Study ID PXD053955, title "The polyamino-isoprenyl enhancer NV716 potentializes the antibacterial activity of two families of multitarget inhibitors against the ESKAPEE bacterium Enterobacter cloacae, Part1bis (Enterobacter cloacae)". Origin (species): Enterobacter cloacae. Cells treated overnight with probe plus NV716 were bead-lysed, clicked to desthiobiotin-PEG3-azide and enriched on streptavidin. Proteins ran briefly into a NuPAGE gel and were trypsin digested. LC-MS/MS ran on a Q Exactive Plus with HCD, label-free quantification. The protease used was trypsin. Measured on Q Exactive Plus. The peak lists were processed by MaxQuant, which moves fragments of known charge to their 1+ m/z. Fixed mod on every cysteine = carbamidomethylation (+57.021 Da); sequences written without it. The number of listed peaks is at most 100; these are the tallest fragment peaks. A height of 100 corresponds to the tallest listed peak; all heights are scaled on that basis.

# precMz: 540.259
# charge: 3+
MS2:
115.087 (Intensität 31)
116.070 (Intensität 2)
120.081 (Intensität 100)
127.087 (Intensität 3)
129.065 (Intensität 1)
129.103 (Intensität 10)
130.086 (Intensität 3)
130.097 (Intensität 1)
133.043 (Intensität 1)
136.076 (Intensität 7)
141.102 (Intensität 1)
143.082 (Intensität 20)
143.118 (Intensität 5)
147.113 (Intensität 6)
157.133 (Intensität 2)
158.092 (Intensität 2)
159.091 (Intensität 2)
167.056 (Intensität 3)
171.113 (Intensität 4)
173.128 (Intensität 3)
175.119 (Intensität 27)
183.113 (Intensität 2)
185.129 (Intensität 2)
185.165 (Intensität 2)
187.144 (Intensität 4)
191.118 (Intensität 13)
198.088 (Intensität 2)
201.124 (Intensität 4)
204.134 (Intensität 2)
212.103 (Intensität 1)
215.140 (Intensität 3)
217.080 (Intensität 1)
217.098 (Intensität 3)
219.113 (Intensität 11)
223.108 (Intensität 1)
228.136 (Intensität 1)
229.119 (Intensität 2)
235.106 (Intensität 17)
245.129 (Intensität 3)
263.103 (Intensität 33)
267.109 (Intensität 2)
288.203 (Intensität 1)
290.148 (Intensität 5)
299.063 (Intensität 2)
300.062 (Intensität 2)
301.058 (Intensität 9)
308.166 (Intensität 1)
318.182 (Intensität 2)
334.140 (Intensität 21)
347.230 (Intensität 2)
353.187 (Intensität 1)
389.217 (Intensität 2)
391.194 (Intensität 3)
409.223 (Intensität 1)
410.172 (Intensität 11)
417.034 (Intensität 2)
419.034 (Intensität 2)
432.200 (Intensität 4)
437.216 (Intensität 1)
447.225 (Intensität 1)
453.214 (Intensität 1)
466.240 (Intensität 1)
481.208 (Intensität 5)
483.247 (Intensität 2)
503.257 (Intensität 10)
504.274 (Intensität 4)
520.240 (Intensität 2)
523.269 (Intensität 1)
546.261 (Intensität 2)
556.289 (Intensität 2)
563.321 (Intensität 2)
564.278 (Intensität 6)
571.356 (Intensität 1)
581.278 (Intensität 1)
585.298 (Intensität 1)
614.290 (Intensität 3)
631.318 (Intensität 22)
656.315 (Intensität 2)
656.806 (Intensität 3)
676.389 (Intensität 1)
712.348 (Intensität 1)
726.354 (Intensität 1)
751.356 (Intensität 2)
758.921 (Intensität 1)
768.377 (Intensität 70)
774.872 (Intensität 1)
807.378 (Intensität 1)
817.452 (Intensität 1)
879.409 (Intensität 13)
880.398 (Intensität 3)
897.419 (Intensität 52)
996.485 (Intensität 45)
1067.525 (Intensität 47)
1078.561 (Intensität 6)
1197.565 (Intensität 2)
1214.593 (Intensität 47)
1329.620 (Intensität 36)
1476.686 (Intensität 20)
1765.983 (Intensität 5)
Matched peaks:
  175.119 y1+
  389.217 y3+
  503.257 y4+
  631.318 y5+
  768.377 y6+
  897.419 y7+
  996.485 y8+
  1067.525 y9+
  1214.593 y10+
  1476.686 y12+
  143.082 b2+
  290.148 b3+
  1329.620 b12+
  158.092 y1-NH3+
  614.290 y5-NH3+
  751.356 y6-NH3+
  879.409 y7-H2O+
  880.398 y7-NH3+
  1197.565 y10-NH3+
  656.315 b12-H2O++
  656.806 b12-NH3++
  115.087 a2+
  143.118 internal-AV-CO
  171.113 internal-AV
  191.118 internal-AF-CO
  201.124 internal-VE-CO
  219.113 internal-AF
  229.119 internal-VE
  235.106 internal-FD-CO
  263.103 internal-FD
  267.109 internal-EH
  318.182 internal-FAV
  334.140 internal-AFD
  410.172 internal-FDF
  437.216 internal-AVEH
  447.225 internal-FAVE
  481.208 internal-AFDF
  120.081 immonium F
Top candidate: AAFDFAVEHQNVDR 0.99
Mods: none
Elemental formula: C71H103N21O23
Share of listed intensity explained: 83%
Backbone bonds with an ion: 12 of 13
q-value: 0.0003
Protein's organism: Enterobacter cloacae
Measured neutral mass: 1617.755 Da
Order not fixed by the main ion series: none